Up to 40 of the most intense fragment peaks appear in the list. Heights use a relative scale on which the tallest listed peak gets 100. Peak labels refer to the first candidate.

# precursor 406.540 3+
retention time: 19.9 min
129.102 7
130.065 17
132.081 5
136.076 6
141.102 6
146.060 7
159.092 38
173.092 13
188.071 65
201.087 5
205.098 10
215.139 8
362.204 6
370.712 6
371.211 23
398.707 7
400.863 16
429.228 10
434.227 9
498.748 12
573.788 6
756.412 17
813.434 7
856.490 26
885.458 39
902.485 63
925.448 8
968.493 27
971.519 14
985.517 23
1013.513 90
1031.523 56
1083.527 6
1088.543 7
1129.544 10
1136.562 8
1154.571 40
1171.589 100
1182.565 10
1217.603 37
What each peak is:
159.092	immonium W
173.092	a2
201.087	b2
205.098	y1
400.863	prec-NH3^3
434.227	b7-H2O^2
498.748	b8-NH3^2
573.788	y8^2
756.412	b6
885.458	b7
985.517	a8
1013.513	b8
1129.544	y8-NH3
1217.603	prec
Top hit: AEDRRKEQW
Certainty: firm
Modified residues: none
Bond coverage: 5 of 8
Neutral mass: 1216.598 Da

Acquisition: Sample from Homo sapiens. Recorded for this sample: material: primary tumor tissue (colon); clinical group: colorectal signet ring cell carcinoma; extract: HLA class I peptides (W6/32 immunoprecipitation). Keep in mind that nobody digested this sample with a protease before measuring it. What were the spectra measured on? Orbitrap Ascend.